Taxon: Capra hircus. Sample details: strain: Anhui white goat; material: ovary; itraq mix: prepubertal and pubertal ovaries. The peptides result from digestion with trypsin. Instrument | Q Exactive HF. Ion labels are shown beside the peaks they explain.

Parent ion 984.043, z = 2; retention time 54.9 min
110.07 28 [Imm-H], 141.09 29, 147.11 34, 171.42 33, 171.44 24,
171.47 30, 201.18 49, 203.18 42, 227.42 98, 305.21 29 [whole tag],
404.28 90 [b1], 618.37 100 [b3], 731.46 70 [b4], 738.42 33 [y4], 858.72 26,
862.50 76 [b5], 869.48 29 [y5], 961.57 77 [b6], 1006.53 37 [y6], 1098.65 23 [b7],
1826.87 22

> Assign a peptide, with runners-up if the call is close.
[iTRAQ8plex]-VVDLMVHMASK[iTRAQ8plex]E
Confidence: near certain

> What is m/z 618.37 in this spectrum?
Peak at m/z 618.37, assigned b3: the first 3 residues (VVD), charge 1+.

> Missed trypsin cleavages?
1; cleavage was missed after K11.

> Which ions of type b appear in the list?
b1, b3, b4, b5, b6 and b7.

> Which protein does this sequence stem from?
Glyceraldehyde-3-phosphate dehydrogenase (GAPDH, A0A452FNW6), residues 322 to 333; it is shared, with other genes numbering 6.